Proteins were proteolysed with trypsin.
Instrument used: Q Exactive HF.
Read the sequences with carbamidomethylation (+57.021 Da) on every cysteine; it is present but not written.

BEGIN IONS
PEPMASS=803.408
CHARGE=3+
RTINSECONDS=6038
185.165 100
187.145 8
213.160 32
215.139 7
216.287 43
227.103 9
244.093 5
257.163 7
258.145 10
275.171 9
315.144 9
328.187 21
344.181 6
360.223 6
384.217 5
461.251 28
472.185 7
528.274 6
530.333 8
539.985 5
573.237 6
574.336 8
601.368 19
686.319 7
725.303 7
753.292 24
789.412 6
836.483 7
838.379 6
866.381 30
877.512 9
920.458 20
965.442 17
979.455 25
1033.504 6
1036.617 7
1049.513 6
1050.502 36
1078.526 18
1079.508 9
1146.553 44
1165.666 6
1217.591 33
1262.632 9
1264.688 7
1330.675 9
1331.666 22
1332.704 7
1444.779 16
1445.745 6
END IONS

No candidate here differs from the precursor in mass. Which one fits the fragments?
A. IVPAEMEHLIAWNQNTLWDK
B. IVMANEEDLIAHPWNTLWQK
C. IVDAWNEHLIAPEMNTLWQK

C, peptide IVDAWNEHLIAPEMNTLWQK. Tally of matched b and y ions: 1 for A, 5 for B and 14 for C.

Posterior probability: 0.99
Peaks accounted for: a2 at 185.165 | TL-CO internal at 187.145 | b2 at 213.160 | TL internal at 215.139 | PE internal at 227.103 | NE internal at 244.093 | y2-NH3 at 258.145 | y2 at 275.171 | WQ internal at 315.144 | b3 at 328.187 | y3 at 461.251 | PEMN internal at 472.185 | y4 at 574.336 | PEMNTL internal at 686.319 | y6 at 789.412 | y7 at 920.458 | b8 at 965.442 | y8 at 1049.513 | b9 at 1078.526 | y9 at 1146.553 | y10 at 1217.591 | b11 at 1262.632 | y11 at 1330.675